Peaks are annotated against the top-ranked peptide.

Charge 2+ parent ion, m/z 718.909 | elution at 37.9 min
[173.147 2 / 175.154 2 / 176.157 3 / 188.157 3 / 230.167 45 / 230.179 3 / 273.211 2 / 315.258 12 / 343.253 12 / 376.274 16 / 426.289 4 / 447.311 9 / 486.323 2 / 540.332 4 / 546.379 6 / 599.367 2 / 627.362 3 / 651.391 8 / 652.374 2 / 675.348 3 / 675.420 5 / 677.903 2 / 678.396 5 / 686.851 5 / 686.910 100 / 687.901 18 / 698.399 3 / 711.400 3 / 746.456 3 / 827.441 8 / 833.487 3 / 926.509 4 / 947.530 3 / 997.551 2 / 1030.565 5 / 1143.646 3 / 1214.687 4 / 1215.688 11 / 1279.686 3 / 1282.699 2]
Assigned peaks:
- y1 +K(+229.16), 376.274
- y2 +A, 447.311
- y3 +V, 546.379
- y4 +E, 675.420
- y5 +A, 746.456
- y6 +S, 833.487
- y7 +N, 947.530
- b1 +(+229.16)-L, 343.253
- y8-64, 1030.565
- b2-64, 426.289
- b3-64, 540.332
- b4-64, 627.362
- b5-64, 698.399
- b6-64, 827.441
- b7-64, 926.509
- b8-64, 997.551
- a1, 315.258
- precursor-64^2+, 686.910
- cleaved tag, 230.167
Likeliest peptide: (+229.16)-LM(+15.99)NSAEVAK(+229.16) (99%)
Modified residues: a TMT 6/10/11-plex tag on the N-terminus, oxidation on M2 and a TMT 6/10/11-plex tag on K9
Molecular formula: C56[13C]8H111N13[15N]2O19S
Explained intensity: 73%
Bonds covered: 8 of 8
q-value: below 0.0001
From protein: Heat shock 70 kDa protein 14 (Hspa14, Q99M31)
Observed mass: 1435.803 Da

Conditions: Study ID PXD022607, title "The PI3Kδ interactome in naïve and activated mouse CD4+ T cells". Sample species: Mus musculus. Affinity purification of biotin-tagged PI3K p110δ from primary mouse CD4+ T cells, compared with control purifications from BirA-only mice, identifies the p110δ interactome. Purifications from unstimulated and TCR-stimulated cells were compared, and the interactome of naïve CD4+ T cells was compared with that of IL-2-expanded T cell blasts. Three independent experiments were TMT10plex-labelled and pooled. Experimental condition: material: CD4+ T cell blasts; extract: streptavidin affinity purification; mixed: p110δ-AviTag vs control pull-down, unstimulated vs TCR-stimulated. The digestion used trypsin. Tandem mass spectra were obtained on Q Exactive Plus by means of HCD fragmentation.